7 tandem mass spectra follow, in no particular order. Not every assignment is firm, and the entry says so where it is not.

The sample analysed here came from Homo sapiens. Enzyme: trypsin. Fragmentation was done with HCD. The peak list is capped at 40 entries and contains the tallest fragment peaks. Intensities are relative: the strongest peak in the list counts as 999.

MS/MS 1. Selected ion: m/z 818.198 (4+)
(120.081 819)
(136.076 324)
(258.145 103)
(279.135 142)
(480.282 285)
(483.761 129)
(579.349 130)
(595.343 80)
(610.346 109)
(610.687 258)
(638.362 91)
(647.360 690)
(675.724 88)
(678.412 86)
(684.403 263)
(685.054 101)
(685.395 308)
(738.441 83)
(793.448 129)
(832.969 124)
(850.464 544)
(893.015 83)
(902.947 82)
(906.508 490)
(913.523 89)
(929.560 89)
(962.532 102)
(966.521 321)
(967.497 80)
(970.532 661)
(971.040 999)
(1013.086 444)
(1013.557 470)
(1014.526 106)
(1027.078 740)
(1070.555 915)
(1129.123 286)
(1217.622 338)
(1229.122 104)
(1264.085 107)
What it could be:
1. IRVSVEVEKPREELFQLFGYGDVVFVSK [90%]
Annotation:
120.081: immonium F
136.076: immonium Y
258.145: int. EK
480.282: y4
579.349: y5
647.360: b16+++
678.412: y6
684.403: b6
685.054: b17+++
793.448: y7
832.969: b14++
850.464: y8
906.508: b15++
970.532: b16++
971.040: b16++ iso1
1027.078: b17++
1070.555: y10
1129.123: b19++
1217.622: y11

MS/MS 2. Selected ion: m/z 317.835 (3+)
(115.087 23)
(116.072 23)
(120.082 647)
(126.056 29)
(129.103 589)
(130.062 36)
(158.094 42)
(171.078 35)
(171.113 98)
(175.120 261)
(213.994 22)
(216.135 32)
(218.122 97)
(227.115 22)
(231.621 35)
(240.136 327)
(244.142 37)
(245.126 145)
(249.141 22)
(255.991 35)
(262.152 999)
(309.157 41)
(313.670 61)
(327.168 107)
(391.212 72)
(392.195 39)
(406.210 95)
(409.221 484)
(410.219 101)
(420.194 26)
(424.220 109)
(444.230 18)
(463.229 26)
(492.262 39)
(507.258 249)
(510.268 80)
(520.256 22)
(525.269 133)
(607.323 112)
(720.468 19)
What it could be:
1. ESKPTFSR [98%]
Annotation:
120.082: immonium F
158.094: y1-NH3
175.120: y1
216.135: int. SK
244.142: y2-H2O
245.126: y2-NH3
262.152: y2
327.168: b3-H2O
391.212: y3-H2O
392.195: y3-NH3
409.221: y3
424.220: b4-H2O
492.262: y4-H2O
510.268: y4
525.269: b5-H2O
607.323: y5

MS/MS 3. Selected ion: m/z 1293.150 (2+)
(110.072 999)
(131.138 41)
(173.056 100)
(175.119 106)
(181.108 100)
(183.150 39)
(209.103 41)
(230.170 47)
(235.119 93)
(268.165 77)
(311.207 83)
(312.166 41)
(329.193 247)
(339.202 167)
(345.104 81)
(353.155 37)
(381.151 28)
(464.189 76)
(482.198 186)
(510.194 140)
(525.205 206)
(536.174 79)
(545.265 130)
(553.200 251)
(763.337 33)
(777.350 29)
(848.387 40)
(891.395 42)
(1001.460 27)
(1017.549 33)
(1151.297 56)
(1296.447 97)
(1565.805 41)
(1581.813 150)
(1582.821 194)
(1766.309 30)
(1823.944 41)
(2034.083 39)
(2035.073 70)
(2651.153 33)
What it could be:
1. [+43.0058]-EGDAHPLGALPVGTLINNVESEPGR [90%]
Annotation:
110.072: immonium H
173.056: b1
175.119: y1
181.108: int. AH-CO
209.103: int. AH
235.119: int. HP
268.165: int. PLG
312.166: y3-NH3
329.193: y3
339.202: int. PLGA
345.104: b3
381.151: int. GDAH
525.205: a5
545.265: y5
553.200: b5
763.337: b7
891.395: b9
1001.460: y9
1581.813: y15
1582.821: y15 iso1

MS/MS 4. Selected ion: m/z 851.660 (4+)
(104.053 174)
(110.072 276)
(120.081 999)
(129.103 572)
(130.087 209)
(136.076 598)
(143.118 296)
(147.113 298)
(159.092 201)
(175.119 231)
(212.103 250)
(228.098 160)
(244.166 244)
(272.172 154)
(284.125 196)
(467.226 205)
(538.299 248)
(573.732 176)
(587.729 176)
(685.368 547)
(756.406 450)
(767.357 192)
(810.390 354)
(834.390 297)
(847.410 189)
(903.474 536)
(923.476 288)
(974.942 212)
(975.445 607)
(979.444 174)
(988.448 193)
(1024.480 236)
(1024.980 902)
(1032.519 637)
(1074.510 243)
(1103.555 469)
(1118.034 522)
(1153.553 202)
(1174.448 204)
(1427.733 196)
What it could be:
1. TDTSHHDQDHPTFNKITPNLAEFAFSLYR as its M+1 isotope [90%]
Annotation:
110.072: immonium H
120.081: immonium F
136.076: immonium Y
175.119: y1
212.103: int. PN
538.299: y4
587.729: b10++
685.368: y5
756.406: y6
767.357: b20+++
903.474: y7
979.444: b17-H2O++
988.448: b17++
1032.519: y8
1103.555: y9
1174.448: b10
1427.733: y12

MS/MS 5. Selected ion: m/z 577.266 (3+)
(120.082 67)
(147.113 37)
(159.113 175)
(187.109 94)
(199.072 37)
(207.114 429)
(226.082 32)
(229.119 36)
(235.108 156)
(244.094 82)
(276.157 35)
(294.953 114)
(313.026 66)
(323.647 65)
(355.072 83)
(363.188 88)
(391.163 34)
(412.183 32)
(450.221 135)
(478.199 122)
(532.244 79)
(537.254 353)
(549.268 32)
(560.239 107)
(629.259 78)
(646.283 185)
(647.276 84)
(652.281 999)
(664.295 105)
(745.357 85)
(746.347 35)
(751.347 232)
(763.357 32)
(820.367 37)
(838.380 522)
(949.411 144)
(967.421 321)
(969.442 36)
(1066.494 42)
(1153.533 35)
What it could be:
1. SFENVSVESVDSSSEK [99%]
Annotation:
120.082: immonium F
147.113: y1
159.113: int. VS-CO
187.109: int. VS
207.114: a2
226.082: int. EN-H2O
229.119: int. VE
235.108: b2
244.094: int. EN
276.157: y2
363.188: y3
391.163: int. FEN
450.221: y4
478.199: b4
537.254: y5
560.239: b5-NH3
646.283: b6-H2O
647.276: b6-NH3
652.281: y6
664.295: b6
745.357: b7-H2O
746.347: b7-NH3
751.347: y7
763.357: b7
820.367: y8-H2O
838.380: y8
949.411: y9-H2O
967.421: y9
1066.494: y10
1153.533: y11

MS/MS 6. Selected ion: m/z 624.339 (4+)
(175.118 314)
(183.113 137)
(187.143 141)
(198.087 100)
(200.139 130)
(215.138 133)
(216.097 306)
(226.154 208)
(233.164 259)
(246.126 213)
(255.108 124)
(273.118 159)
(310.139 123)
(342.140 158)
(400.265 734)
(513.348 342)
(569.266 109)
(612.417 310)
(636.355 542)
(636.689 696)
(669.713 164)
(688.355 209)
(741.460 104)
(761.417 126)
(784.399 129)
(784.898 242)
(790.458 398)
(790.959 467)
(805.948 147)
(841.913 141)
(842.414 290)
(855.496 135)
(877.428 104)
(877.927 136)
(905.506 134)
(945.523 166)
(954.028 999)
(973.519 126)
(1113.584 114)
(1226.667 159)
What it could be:
1. AGSGSQVPTEPKKLEENEVIPKR as its M+1 isotope [90%]
Annotation:
175.118: y1
198.087: b3-H2O
216.097: b3
226.154: int. PK
255.108: b4-H2O
273.118: b4
342.140: b5-H2O
400.265: y3
513.348: y4
569.266: b7-H2O
612.417: y5
636.355: y16+++
636.689: y16+++ iso1
741.460: y6
790.458: y13++
790.959: y13++ iso1
855.496: y7
905.506: y15++
945.523: y16-NH3++
954.028: y16++
1113.584: y9
1226.667: y10

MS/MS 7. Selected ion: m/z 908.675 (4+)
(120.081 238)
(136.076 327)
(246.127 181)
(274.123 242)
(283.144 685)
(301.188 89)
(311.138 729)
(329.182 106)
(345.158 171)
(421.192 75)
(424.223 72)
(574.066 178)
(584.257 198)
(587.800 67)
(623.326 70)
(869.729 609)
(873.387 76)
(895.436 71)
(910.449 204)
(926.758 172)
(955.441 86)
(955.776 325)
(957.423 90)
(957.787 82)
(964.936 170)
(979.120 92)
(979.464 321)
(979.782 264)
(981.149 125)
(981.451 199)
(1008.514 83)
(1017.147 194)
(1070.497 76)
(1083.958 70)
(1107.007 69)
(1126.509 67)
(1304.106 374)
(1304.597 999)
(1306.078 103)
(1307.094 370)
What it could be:
1. YFLC[+57.0215]LASGIPC[+57.0215]VSHVWVHDSC[+57.0215]HANQLQNYR [60%]
Annotation:
120.081: immonium F
136.076: immonium Y
246.127: int. LC[+57.0215]-CO
274.123: int. LC[+57.0215]
283.144: a2
311.138: b2
329.182: int. LASG
345.158: int. C[+57.0215]LA
421.192: int. FLC[+57.0215]
424.223: b3
584.257: b4
869.729: y21+++
955.441: y24+++
979.120: y25+++
1304.597: b22-H2O++